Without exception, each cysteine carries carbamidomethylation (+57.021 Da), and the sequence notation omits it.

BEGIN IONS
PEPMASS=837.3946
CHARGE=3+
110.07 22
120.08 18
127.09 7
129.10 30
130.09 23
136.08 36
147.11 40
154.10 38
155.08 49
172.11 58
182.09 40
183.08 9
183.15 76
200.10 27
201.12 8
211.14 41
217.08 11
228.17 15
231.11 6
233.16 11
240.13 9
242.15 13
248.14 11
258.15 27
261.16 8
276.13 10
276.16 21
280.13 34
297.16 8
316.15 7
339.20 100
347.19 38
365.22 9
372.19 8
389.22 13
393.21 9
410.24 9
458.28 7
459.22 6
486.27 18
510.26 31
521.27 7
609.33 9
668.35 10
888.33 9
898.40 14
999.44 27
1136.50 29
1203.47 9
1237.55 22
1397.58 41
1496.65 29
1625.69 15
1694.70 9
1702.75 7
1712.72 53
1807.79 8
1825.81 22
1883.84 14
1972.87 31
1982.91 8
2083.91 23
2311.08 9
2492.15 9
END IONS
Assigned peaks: 110.07: imm. H, 120.08: imm. F, 129.10: y1-H2O+, 130.09: y1-NH3+, 136.08: imm. Y, 147.11: y1+, 172.11: a2+, 182.09: b2-H2O+, 183.08: b2-NH3+, 183.15: internal PL-CO, 200.10: b2+, 201.12: internal LS, 211.14: internal PL, 217.08: internal SE, 233.16: internal FL-CO, 242.15: internal LQ, 248.14: internal QF-CO, 258.15: y2-H2O+, 261.16: internal FL, 276.13: internal QF, 276.16: y2+, 280.13: b3-NH3+, 297.16: b3+, 316.15: internal SEV, 339.20: internal PLQ, 347.19: y3+, 389.22: internal LQF, 393.21: b4-NH3+, 410.24: b4+, 486.27: internal PLQF, 510.26: y4+, 521.27: b5-NH3+, 609.33: y5+, 668.35: b6-NH3+, 898.40: y7+, 999.44: y8+, 1136.50: y9+, 1237.55: y10+, 1397.58: y11+, 1496.65: y12+, 1625.69: y13+, 1694.70: y14-H2O+, 1712.72: y14+, 1807.79: y15-H2O+, 1825.81: y15+, 1883.84: b16-H2O+, 1972.87: y16+, 1982.91: b17-H2O+, 2083.91: y17-NH3+, 2311.08: y19+
Putative IDs:
  QAPLQFLSEVCTHTCEVYAEK, 0.99
Molecular formula: C109H168N28O36S2
Theoretical neutral mass: 2509.1617 Da
Intensity explained: 86%
Backbone bonds with an ion: 18 of 20
Observed mass: 2509.162 Da
Residues the ladder does not order: Q1-A2, C15-E16

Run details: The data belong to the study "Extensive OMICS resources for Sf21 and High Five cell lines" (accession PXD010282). The study covers Spodoptera frugiperda and Trichoplusia ni. Sample conditions: strain: Sf21; material: cells; extract: tryptic peptides, high pH reversed-phase prefractionated; method: MaxQuant Andromeda peak list, HCD FTMS. Protease: trypsin. Processing: isotope clusters collapsed and converted to charge 1; other peaks left as measured.